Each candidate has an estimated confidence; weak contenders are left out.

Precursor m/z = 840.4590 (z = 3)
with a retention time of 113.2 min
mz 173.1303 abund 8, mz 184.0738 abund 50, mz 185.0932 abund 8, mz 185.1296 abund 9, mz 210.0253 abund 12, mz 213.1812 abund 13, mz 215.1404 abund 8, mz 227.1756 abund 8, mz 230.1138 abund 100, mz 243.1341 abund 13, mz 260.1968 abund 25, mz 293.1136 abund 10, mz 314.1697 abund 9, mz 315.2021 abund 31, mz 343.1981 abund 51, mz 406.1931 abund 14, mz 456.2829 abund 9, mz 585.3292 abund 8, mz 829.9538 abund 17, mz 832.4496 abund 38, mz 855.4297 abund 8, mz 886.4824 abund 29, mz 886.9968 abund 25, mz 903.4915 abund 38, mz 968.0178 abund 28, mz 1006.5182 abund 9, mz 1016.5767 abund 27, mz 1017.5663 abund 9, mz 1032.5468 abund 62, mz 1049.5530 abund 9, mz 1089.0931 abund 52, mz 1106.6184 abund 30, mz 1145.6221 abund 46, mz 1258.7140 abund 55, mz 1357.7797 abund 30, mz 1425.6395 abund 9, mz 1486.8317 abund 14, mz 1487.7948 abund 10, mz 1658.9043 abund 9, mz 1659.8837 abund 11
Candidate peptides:
- SAAILEYLTAEVLELAGNASKDLK: 99%
Mods: none
Precursor error: +0.8 ppm
Share of listed intensity explained: 76%
Annotated peaks: 185.1296 int AI; 215.1404 int LT; 227.1756 int IL; 230.1138 b3; 243.1341 int LE; 260.1968 y2; 293.1136 int EY; 314.1697 int ELA; 315.2021 a4; 343.1981 b4; 456.2829 b5; 585.3292 b6; 829.9538 y16²⁺; 832.4496 y8; 886.4824 y17²⁺; 903.4915 y9; 968.0178 y18²⁺; 1016.5767 y10; 1032.5468 y19²⁺; 1089.0931 y20²⁺; 1145.6221 y11; 1258.7140 y12; 1357.7797 y13; 1486.8317 y14; 1658.9043 y16

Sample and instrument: Sample from Homo sapiens. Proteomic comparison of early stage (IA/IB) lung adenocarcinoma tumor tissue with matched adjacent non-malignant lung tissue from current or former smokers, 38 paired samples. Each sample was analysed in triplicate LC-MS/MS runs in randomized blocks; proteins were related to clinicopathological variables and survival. Fragmentation mode: HCD.